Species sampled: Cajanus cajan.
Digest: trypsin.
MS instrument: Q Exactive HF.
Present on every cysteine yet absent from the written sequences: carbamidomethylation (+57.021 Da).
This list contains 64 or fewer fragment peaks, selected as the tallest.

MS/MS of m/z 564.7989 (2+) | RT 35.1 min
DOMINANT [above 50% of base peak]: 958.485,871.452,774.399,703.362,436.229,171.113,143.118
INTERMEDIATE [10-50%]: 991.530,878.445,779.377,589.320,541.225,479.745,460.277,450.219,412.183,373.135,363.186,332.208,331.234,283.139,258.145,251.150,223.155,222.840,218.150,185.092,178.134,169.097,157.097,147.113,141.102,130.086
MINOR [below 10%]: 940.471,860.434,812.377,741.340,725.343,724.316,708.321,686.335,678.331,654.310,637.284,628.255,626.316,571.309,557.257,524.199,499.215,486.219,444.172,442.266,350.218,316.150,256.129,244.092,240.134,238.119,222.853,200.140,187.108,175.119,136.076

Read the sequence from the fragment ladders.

For the precursor at m/z 564.7989 in charge state 2+, the neutral mass is 1127.583 Da.

y ions read from the C-terminal end; the starting point is water plus a proton (19.018):
y1 147.113: +128.095 = K
y3 363.186: +216.073 = a gap (could be D + T, or E + S, in either order)
y4 450.219: +87.033 = S
y6 678.331: +228.112 = a gap (could be D + L/I, or E + V, or M + P, in either order)
y7 779.377: +101.046 = T
y8 878.445: +99.068 = V
y9 991.530: +113.085 = L/I
Spacing between the final y ion and MH+: 137.06 = H

Beginning at a proton (1.007), read the b ions from the N-terminus:
b2 251.150: +250.143 = a gap (could be H + L/I, in either order)
b3 350.218: +99.068 = V

Putting the steps together: HLVT<228.112>S<216.073>K. This is not a full sequence. Mass does not tell L from I, so L stands for either.

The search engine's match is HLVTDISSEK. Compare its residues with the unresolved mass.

The gap of 228.112 is DI, calculated 228.111.
The gap of 216.073 is SE, calculated 216.075.
Peptide mass: 1127.582 Da (calculated).

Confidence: almost certain, 99%
Identified fragments:
147.113  y1 +K
363.186  y3 +SE
450.219  y4 +S
678.331  y6 +DI
779.377  y7 +T
878.445  y8 +V
991.530  y9 +L
251.150  b2 +HL
350.218  b3 +V
130.086  y1-NH3
258.145  y2-H2O
860.434  y8-H2O
332.208  b3-H2O
223.155  a2
316.150  internal-VTD